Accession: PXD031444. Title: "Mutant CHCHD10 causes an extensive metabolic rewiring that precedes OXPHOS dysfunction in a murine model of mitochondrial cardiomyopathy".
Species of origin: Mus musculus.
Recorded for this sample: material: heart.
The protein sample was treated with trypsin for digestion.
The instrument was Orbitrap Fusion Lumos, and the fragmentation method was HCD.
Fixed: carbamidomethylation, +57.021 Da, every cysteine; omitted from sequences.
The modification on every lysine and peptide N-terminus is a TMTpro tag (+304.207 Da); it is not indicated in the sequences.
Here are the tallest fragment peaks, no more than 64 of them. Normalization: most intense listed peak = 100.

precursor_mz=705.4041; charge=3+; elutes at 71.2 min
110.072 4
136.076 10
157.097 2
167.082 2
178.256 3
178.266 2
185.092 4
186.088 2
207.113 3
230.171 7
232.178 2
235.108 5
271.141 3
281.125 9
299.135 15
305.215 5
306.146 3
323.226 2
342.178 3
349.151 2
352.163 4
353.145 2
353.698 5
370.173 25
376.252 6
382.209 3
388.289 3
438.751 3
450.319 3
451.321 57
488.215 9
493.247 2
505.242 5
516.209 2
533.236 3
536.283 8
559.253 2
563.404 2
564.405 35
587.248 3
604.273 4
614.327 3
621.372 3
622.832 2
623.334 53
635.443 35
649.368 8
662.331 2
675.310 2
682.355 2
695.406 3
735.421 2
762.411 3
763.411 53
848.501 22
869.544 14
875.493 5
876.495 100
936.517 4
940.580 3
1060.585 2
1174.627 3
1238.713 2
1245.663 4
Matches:
1. ACLGGLPSNAYAAIK: 99%
Modifications: only the fixed ones | Elemental formula: C82[13C]14H158N20[15N]4O26S | Mass error: +2.5 ppm | Share of listed intensity explained: 75% | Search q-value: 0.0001 | Protein: Cathepsin F (Ctsf, Q9R013) | Protein positions: 310-324 | Taxon: Mus musculus | Order not fixed by the main ion series: P7-S8, Y11-A12
Assignments: 876.50 [b6], 451.32 [y1], 763.41 [b5], 564.41 [y2], 635.44 [y3], 370.17 [int. PSNA], 848.50 [a6], 299.14 [int. PSN], 869.54 [y5], 136.08 [imm Y], 281.13 [int. PSN-18], 649.37 [b3], 536.28 [b2], 376.25 [b1], 305.22 [intact tag], 235.11 [int. AY], 1245.66 [b10], 185.09 [int. PS], 604.27 [int. PSNAYA], 306.15 [int. AYA], 940.58 [y6], 1174.63 [b9], 533.24 [int. PSNAY], 207.11 [int. AY-28], 621.37 [a3], 1060.59 [b8], 167.08 [int. PS-18], 186.09 [int. NA], 349.15 [int. NAY], 735.42 [a5], 157.10 [int. PS-28], 1238.71 [y9]